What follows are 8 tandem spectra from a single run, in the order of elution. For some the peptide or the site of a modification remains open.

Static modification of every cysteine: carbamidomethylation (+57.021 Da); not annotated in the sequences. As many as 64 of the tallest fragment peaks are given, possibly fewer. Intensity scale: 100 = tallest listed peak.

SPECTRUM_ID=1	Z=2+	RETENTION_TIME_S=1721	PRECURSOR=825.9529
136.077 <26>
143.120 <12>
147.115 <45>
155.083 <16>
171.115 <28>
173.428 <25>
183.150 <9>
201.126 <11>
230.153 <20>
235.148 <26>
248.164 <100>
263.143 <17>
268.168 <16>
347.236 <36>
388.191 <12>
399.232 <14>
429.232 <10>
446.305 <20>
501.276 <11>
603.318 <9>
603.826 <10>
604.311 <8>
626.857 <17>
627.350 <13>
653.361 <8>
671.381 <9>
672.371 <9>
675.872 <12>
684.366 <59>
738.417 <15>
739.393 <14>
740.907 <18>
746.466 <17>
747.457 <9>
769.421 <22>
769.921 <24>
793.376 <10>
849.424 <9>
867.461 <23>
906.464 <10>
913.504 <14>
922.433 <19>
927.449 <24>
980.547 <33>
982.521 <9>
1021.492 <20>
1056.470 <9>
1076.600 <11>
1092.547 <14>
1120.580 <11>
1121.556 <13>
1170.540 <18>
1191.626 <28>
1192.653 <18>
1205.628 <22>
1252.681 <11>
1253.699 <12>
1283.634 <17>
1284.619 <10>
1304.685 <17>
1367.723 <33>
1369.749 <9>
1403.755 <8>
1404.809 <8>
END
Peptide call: IGIDGSKLEYEVVTK 0.99
Fragment matches: 147.12 [y1+ +K]; 248.16 [y2+ +T]; 347.24 [y3+ +V]; 446.31 [y4+ +V]; 738.42 [y6+ +YE]; 867.46 [y7+ +E]; 980.55 [y8+ +L]; 1252.68 [y11+ +GSK]; 626.86 [y11++]; 1367.72 [y12+ +D]; 684.37 [y12++]; 740.91 [y13++ +I]; 769.42 [y14++ +G]; 171.12 [b2+ +IG]; 399.23 [b4+ +ID]; 671.38 [b7+ +GSK]; 913.50 [b9+ +LE]; 1205.63 [b11+ +YE]; 603.32 [b11++]; 1304.69 [b12+ +V]; 1403.76 [b13+ +V]; 230.15 [y2-H2O+]; 653.36 [b7-H2O+]; 143.12 [a2+]; 201.13 [internal-VT]; 388.19 [internal-DGSK]; 136.08 [imm(Y)]; 769.92 [y14++ 13C]

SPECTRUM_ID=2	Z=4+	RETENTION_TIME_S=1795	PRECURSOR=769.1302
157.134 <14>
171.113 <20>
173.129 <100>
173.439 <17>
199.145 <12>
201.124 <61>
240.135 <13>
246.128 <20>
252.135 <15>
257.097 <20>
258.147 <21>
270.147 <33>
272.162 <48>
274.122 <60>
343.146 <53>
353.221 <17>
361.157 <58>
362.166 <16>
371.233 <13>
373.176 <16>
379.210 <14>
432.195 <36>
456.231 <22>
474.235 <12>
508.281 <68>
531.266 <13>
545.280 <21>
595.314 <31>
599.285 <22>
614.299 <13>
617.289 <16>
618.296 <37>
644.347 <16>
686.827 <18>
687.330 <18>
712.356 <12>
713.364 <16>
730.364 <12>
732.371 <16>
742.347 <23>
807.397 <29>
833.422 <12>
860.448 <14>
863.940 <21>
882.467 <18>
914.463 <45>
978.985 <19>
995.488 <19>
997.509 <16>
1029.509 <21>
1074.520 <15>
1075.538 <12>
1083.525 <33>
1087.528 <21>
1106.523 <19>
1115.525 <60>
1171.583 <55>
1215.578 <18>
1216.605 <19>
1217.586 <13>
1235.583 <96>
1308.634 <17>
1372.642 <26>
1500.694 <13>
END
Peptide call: LCSLAVSLGDTETLIQHPASM(+15.99)THSPYTK 0.99
Fragment matches: 508.28 [y4+]; 595.31 [y5+ +S]; 732.37 [y6+ +H]; 833.42 [y7+ +T]; 1235.58 [y11+]; 618.30 [y11++]; 1372.64 [y12+ +H]; 686.83 [y12++]; 1500.69 [y13+ +Q]; 807.40 [y14++ +I]; 863.94 [y15++ +L]; 914.46 [y16++ +T]; 978.99 [y17++ +E]; 1029.51 [y18++ +T]; 1115.53 [y20++ +GD]; 274.12 [b2+ +LC]; 361.16 [b3+ +S]; 545.28 [b5+ +LA]; 644.35 [b6+ +V]; 1171.58 [b22++]; 742.35 [y13-NH3++]; 882.47 [y16-CH4SO++]; 997.51 [y18-CH4SO++]; 1106.52 [y20-H2O++]; 343.15 [b3-H2O+]; 456.23 [b4-H2O+]; 713.36 [b7-H2O+]; 246.13 [a2+]; 171.11 [internal-AV]; 173.13 [internal-SL-CO]; 201.12 [internal-SL]; 240.14 [internal-AVS-H2O]; 258.15 [internal-AVS]; 272.16 [internal-SLA]; 371.23 [internal-SLAV]; 373.18 [internal-SLGD]; 379.21 [internal-IQH]; 432.20 [internal-CSLA]; 687.33 [y12++ 13C]

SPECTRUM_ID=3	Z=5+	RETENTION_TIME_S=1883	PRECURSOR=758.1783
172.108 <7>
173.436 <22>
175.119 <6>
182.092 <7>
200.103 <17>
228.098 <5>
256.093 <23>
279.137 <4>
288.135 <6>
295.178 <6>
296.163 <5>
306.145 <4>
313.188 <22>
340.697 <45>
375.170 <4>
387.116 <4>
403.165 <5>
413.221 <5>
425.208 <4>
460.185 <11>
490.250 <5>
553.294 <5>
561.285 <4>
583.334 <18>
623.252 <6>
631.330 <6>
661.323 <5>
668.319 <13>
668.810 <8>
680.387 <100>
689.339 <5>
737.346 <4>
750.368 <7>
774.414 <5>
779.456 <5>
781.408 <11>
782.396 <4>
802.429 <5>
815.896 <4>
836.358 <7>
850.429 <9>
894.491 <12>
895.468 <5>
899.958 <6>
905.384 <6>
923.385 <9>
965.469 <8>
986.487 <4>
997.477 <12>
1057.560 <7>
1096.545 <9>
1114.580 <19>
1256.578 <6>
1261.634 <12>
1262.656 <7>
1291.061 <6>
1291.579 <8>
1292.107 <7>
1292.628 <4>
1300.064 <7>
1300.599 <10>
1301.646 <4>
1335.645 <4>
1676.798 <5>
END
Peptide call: QAIPTIQEIHQSDADLLDPLHEDEDSPVPGLTHR 0.60
Fragment matches: 175.12 [y1+ +R]; 583.33 [y5+]; 680.39 [y6+ +P]; 340.70 [y6++]; 779.46 [y7+ +V]; 200.10 [b2+ +QA]; 313.19 [b3+ +I]; 182.09 [b2-H2O+]; 295.18 [b3-H2O+]; 296.16 [b3-NH3+]; 815.90 [b15-NH3++]; 986.49 [b18-NH3++]; 172.11 [a2+]

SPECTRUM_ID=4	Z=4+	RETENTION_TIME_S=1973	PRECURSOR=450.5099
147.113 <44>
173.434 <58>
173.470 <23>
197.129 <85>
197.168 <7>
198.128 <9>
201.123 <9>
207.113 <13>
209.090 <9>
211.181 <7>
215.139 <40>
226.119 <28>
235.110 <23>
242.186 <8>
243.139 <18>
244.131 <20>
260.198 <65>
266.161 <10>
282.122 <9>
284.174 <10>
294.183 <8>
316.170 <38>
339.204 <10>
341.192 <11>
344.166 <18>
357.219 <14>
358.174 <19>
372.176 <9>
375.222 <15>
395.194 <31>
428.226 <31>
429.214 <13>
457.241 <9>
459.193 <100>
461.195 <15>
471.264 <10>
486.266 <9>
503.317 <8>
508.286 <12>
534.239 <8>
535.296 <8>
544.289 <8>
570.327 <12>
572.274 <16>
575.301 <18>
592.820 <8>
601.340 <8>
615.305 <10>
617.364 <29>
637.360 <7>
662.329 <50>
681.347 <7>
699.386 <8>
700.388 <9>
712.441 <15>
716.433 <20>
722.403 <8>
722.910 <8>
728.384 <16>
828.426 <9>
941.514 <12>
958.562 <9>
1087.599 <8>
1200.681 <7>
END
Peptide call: EIIDKLEELVNKDIK 0.99
Fragment matches: 147.11 [y1+ +K]; 260.20 [y2+ +I]; 375.22 [y3+ +D]; 503.32 [y4+ +K]; 617.36 [y5+ +N]; 716.43 [y6+ +V]; 958.56 [y8+ +EL]; 1087.60 [y9+ +E]; 1200.68 [y10+ +L]; 722.40 [y12++ +DK]; 242.19 [y2-H2O+]; 357.22 [y3-H2O+]; 941.51 [y8-NH3+]; 471.26 [y8-NH3++]; 535.30 [y9-H2O++]; 215.14 [a2+]; 358.17 [internal-NKD]; 372.18 [internal-LEE]; 457.24 [internal-VNKD]; 722.91 [y12++ 13C]

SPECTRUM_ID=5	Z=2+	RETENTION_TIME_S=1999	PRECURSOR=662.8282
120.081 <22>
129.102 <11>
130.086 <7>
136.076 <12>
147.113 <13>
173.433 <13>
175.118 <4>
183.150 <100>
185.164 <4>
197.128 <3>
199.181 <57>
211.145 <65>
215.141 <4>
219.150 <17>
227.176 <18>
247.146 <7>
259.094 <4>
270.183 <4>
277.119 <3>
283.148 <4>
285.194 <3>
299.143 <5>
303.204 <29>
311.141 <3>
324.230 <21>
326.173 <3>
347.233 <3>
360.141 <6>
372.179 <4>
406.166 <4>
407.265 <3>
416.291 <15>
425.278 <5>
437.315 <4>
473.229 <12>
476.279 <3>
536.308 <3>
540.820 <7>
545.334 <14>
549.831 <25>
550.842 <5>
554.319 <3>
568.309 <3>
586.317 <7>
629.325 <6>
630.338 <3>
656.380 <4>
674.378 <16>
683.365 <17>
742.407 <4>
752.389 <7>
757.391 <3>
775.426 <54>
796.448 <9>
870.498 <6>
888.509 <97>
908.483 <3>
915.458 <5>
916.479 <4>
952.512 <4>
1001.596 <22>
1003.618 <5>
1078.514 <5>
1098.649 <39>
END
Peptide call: VFYYFEELSK 0.90
Fragment matches: 147.11 [y1+ +K]; 347.23 [y3+ +LS]; 476.28 [y4+ +E]; 752.39 [y6+ +FE]; 915.46 [y7+ +Y]; 1078.51 [y8+ +Y]; 247.15 [b2+ +VF]; 129.10 [y1-H2O+]; 130.09 [y1-NH3+]; 219.15 [a2+]; 120.08 [imm(F)]; 136.08 [imm(Y)]

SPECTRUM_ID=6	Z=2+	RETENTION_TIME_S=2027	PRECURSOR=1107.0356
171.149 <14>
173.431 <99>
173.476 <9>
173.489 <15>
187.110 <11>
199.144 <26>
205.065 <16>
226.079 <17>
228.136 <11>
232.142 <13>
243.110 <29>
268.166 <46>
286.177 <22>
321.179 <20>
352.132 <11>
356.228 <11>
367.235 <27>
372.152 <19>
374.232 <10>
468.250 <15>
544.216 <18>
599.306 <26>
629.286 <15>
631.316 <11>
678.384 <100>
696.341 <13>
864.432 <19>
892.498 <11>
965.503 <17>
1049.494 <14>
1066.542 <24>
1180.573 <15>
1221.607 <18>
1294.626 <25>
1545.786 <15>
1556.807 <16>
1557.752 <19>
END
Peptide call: NQEDGIYVDITTGEPLFSSK 0.90
Fragment matches: 321.18 [y3+ +SSK]; 468.25 [y4+ +F]; 678.38 [y6+ +PL]; 864.43 [y8+ +GE]; 965.50 [y9+ +T]; 1066.54 [y10+ +T]; 1556.81 [y14+]; 243.11 [b2+ +NQ]; 372.15 [b3+ +E]; 226.08 [b2-NH3+]

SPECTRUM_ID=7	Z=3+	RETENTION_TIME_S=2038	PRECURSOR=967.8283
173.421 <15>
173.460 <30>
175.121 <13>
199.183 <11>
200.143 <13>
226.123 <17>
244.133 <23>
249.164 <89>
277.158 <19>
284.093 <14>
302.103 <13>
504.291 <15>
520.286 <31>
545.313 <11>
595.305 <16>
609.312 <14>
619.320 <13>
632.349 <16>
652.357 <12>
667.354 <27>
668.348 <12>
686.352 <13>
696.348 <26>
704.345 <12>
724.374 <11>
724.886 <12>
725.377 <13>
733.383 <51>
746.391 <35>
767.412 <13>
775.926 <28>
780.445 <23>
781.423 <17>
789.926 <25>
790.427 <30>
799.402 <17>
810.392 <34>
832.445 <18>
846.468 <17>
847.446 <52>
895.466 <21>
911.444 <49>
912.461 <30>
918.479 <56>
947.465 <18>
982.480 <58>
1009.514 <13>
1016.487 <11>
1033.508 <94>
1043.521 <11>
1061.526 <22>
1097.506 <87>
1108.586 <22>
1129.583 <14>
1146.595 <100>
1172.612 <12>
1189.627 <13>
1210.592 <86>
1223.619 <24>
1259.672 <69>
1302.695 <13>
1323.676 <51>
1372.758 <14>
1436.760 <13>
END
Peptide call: YIKDFIDNVDKNIIIDATNSSSM(+15.99)LR 0.99
Fragment matches: 175.12 [y1+ +R]; 609.31 [y5+]; 696.35 [y6+ +S]; 810.39 [y7+ +N]; 911.44 [y8+ +T]; 982.48 [y9+ +A]; 1097.51 [y10+ +D]; 1210.59 [y11+ +I]; 1323.68 [y12+ +I]; 1436.76 [y13+ +I]; 1061.53 [y19++]; 277.16 [b2+ +YI]; 520.29 [b4+ +KD]; 667.35 [b5+ +F]; 780.45 [b6+ +I]; 895.47 [b7+ +D]; 1009.51 [b8+ +N]; 1108.59 [b9+ +V]; 1223.62 [b10+ +D]; 733.38 [b12++ +KN]; 789.93 [b13++ +I]; 846.47 [b14++ +I]; 545.31 [y5-CH4SO+]; 632.35 [y6-CH4SO+]; 746.39 [y7-CH4SO+]; 847.45 [y8-CH4SO+]; 918.48 [y9-CH4SO+]; 1033.51 [y10-CH4SO+]; 1146.60 [y11-CH4SO+]; 1259.67 [y12-CH4SO+]; 1372.76 [y13-CH4SO+]; 724.37 [b12-H2O++]; 781.42 [b13-NH3++]; 249.16 [a2+]; 244.13 [internal-KD]; 504.29 [internal-IKDF]; 790.43 [b13++ 13C]

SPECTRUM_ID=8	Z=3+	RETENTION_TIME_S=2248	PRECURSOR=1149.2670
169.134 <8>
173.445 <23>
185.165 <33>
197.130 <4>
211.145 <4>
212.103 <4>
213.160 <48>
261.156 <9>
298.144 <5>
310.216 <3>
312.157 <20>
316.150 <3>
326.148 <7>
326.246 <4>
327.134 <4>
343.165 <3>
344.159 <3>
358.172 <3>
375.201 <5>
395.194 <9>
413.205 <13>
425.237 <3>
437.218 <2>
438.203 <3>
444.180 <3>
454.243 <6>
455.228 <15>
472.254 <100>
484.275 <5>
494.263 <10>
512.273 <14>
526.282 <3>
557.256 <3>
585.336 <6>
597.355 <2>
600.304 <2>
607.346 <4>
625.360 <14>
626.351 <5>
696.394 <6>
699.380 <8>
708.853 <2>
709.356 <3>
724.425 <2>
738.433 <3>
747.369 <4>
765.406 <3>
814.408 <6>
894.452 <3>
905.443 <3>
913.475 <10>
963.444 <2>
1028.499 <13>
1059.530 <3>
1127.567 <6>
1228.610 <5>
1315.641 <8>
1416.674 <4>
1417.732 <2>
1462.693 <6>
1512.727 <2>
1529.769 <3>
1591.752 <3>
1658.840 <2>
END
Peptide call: IVLPVDTVIASEFKNDIEFSTVDVDNIPNNK 0.99
Fragment matches: 261.16 [y2+ +NK]; 375.20 [y3+ +N]; 472.25 [y4+ +P]; 585.34 [y5+ +I]; 699.38 [y6+ +N]; 814.41 [y7+ +D]; 913.48 [y8+ +V]; 1028.50 [y9+ +D]; 1127.57 [y10+ +V]; 1228.61 [y11+ +T]; 1315.64 [y12+ +S]; 1462.69 [y13+ +F]; 1591.75 [y14+ +E]; 213.16 [b2+ +IV]; 326.25 [b3+ +L]; 738.43 [b7+]; 358.17 [y3-NH3+]; 454.24 [y4-H2O+]; 455.23 [y4-NH3+]; 185.17 [a2+]; 169.13 [internal-PV-CO]; 197.13 [internal-PV]; 211.15 [internal-LP]; 212.10 [internal-PN]; 312.16 [internal-PVD]; 316.15 [internal-VDT]; 326.15 [internal-PNN]; 343.17 [internal-NDI]; 413.21 [internal-PVDT]; 425.24 [internal-LPVD]; 512.27 [internal-PVDTV]; 625.36 [internal-PVDTVI]

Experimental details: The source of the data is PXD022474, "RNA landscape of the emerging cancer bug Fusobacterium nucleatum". Organism(s): Fusobacterium nucleatum subsp. nucleatum ATCC 23726. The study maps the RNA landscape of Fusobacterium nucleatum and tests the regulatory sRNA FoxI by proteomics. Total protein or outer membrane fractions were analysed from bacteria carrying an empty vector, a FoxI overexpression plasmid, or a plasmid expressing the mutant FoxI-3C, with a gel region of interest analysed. Recorded for this sample: strain: ATCC 23726. Proteolytic enzyme: trypsin. Precursors were fragmented using HCD; instrument: Orbitrap Fusion.